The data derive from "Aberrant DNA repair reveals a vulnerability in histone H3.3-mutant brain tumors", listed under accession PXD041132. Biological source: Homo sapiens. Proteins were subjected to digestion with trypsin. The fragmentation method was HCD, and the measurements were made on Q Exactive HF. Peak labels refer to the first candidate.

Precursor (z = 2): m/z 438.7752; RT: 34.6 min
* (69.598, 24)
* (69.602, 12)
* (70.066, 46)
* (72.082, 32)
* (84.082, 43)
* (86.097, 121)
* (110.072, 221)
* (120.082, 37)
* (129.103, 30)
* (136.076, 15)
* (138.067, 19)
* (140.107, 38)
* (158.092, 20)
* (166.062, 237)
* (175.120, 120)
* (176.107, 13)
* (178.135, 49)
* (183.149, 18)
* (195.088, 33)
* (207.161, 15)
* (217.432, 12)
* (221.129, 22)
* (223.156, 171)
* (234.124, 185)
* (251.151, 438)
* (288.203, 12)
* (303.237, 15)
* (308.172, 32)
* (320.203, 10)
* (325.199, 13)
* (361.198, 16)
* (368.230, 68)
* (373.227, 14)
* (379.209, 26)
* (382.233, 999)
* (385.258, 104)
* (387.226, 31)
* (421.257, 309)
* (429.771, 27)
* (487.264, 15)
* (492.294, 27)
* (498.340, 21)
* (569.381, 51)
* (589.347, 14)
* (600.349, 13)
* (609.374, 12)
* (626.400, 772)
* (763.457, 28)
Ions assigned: 175.12 is y1 | 288.20 is y2 | 385.26 is y3 | 569.38 is y4 | 626.40 is y5 | 763.46 is y6 | 382.23 is y6++ | 251.15 is b2 | 308.17 is b3 | 492.29 is b4 | 589.35 is b5 | 158.09 is y1-NH3 | 368.23 is y3-NH3 | 609.37 is y5-NH3 | 223.16 is a2 | 429.77 is parent-H2O++ | 195.09 is int(HG) | 379.21 is int(HGK(prop)) | 70.07 is imm P | 86.10 is imm L/I | 110.07 is imm H
Rank 1: LHGK(prop)PIR
P(correct): 90%
Also possible: none
Chemical formula: C40H69N13O9; Theoretical neutral mass: 875.5341 Da; Share of listed intensity explained: 73%; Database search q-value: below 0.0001; From protein: Polypyrimidine tract-binding protein 1 (PTBP1, P26599); Measured neutral mass: 875.536 Da